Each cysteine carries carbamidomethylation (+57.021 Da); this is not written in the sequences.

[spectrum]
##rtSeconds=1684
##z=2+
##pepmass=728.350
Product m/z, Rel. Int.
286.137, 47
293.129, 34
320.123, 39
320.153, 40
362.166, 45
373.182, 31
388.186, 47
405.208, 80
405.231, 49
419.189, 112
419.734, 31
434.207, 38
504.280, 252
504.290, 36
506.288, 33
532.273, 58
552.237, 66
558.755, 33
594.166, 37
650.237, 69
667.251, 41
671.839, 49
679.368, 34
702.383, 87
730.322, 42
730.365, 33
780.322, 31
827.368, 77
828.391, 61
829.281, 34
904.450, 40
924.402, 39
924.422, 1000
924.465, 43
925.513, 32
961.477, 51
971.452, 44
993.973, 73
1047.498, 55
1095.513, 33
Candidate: VFDGIPPPY(ph)DKK
How sure: high
Share of listed intensity explained: 55%; Backbone bonds with an ion: 5 of 11; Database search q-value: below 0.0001; Measured neutral mass: 1454.685 Da; Residues the ladder does not order: V1-D3, P8-K12
Explained peaks:
286.137 → int DGI
320.123 → int FDG
362.166 → b3
419.189 → b4
504.280 → a5
532.273 → b5
679.368 → prec-H3PO4++
730.322 → y5
827.368 → y6
924.422 → y7

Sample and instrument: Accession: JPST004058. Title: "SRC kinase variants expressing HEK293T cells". In terms of species, the sample is from Homo sapiens. The sample: strain: HEK293T; material: cell lysate; extract: TiO2 phosphopeptide enrichment. Protein cleavage by trypsin.